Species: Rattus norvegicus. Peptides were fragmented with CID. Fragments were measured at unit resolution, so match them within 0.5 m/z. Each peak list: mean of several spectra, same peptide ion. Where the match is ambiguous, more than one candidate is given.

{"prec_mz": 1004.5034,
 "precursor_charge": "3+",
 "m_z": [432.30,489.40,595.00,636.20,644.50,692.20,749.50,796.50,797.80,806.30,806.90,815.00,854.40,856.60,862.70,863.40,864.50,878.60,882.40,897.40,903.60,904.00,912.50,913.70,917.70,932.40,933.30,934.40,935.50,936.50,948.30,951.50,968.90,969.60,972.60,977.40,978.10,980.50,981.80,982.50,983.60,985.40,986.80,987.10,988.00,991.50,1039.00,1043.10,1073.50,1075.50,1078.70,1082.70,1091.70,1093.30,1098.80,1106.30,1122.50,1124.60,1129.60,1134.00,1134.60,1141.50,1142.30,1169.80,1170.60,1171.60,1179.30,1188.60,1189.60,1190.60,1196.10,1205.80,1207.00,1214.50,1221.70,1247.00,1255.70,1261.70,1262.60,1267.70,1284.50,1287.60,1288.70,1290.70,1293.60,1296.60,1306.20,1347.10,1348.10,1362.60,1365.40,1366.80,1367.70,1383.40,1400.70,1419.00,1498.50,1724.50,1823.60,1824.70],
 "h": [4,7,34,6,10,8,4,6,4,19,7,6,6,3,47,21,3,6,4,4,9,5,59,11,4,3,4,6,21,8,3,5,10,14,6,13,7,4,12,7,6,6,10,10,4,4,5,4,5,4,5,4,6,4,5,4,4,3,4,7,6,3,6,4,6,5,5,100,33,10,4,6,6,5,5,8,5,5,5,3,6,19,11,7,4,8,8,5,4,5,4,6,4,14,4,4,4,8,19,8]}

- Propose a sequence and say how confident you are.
  ENEDDPQNTVAAVDLLVPGVGELFGGSLR (confidence 99%)

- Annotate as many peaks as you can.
  y4 = 432.30 | y12(2+) = 595.00 | y6 = 636.20 | y13(2+) = 644.50 | b15(2+) = 806.30 | y16(2+) = 815.00 | b16(2+) = 862.70 | b17-H2O(2+) = 903.60 | b17(2+) = 912.50 | y9 or y19(2+) = 935.50 | b20(2+) = 1039.00 | y11-H2O = 1073.50 | b10 = 1142.30 | y12-H2O = 1170.60 | y12 or b23(2+) = 1188.60 | b12 = 1284.50 | y13 = 1287.60 | y13 M+1 = 1288.70 | b25(2+) = 1290.70 | b27(2+) = 1362.60 | b13 = 1383.40 | y14 = 1400.70 | b14 = 1498.50 | b16 = 1724.50 | b17 = 1823.60 | b17 M+1 = 1824.70

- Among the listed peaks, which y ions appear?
  y4, y6, y12, y13, y14 and y16.